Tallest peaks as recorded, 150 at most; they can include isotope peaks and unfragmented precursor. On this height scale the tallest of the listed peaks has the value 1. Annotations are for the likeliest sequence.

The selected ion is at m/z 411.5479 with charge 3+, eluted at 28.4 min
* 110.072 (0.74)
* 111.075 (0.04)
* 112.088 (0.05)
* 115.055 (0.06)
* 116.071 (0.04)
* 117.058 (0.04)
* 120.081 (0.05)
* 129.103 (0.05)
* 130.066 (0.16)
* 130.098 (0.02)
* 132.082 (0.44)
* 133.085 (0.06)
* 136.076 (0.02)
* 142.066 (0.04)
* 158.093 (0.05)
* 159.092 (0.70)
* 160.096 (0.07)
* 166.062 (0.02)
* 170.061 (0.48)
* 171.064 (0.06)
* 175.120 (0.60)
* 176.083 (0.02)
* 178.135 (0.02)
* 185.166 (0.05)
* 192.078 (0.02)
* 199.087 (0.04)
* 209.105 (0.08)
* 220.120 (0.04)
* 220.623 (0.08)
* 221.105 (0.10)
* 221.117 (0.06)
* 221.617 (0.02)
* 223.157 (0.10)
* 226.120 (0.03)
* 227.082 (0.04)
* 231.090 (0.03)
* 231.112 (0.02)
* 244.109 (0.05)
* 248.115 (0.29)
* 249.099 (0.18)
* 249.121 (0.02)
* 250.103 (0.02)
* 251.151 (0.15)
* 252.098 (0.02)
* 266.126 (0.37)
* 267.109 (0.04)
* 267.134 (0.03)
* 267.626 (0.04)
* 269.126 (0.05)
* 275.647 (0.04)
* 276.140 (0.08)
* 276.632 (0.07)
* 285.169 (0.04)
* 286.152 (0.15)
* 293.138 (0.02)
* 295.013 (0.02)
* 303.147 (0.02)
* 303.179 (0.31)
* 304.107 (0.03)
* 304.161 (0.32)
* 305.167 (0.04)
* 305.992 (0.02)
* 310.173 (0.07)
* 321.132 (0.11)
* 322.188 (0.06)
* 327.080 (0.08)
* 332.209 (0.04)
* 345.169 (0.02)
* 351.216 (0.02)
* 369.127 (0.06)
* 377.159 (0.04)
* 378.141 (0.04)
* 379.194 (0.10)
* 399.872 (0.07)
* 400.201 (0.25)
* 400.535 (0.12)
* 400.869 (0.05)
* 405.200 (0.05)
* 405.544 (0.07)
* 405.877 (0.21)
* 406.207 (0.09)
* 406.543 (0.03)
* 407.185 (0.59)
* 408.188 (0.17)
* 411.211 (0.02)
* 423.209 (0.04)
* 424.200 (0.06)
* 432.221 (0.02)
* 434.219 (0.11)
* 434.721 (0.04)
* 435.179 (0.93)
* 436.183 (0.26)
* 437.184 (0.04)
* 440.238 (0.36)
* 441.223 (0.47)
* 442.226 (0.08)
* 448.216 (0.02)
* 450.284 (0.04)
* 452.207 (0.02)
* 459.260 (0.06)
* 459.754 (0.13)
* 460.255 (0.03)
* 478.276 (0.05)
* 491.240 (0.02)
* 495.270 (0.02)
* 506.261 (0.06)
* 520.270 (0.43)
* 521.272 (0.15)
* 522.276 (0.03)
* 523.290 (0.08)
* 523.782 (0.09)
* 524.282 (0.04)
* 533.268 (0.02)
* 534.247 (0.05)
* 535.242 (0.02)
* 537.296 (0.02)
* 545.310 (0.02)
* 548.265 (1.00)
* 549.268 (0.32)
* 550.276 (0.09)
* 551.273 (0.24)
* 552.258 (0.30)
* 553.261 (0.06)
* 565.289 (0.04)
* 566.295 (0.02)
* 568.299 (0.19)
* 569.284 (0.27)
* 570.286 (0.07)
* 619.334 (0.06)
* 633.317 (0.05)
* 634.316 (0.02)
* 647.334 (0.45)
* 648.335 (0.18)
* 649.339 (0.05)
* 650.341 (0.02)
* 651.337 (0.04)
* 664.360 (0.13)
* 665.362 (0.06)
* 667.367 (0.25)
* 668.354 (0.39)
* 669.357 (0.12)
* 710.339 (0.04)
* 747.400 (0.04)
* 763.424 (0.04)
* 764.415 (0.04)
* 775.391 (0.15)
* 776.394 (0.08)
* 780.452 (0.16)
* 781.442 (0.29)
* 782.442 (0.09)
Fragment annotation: imm(H) at 110.07; imm(W) at 159.09; y1 at 175.12; y5 at 668.35; internal-GAH at 266.13; y3 at 440.24; y2 at 303.18; y4-NH3 at 552.26; y6 at 781.44; y4 at 569.28; y4-H2O at 551.27; precursor-NH3+++ at 405.88; y2-NH3 at 286.15; b7-H2O at 775.39; b6 at 664.36; y7++ at 459.75; y5 isotope at 669.36; y6 isotope at 782.44; y9++ at 523.78; b7-H2O isotope at 776.39; y3++ at 220.62; imm(W) isotope at 160.10; precursor-H2O+++ at 405.54; y4-NH3++ at 276.63; y4 isotope at 570.29; y4-NH3 isotope at 553.26; b6 isotope at 665.36; internal-AHL at 322.19; y1-NH3 at 158.09; b2 at 244.11; imm(R-NH3) at 112.09; y9++ isotope at 524.28; y3-NH3 at 423.21; y6-NH3 at 764.42; y2-H2O at 285.17; b5 at 565.29; imm(H) isotope at 111.08; y7++ isotope at 460.26; b5 isotope at 566.30; a5 at 537.30; b4 at 452.21; y8++ at 495.27
First choice: WGAHLVQ[Deamidated]HQR
Match probability: 80%
Could also be: WGAHLVQHQ[Deamidated]R 15%
The site of the modification is ambiguous.
Protein match: Zinc finger protein 232 (ZNF232, Q9UNY5) | Organism: Homo sapiens

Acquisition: Organism of origin: Homo sapiens. The protease here was trypsin. Fragmentation = HCD.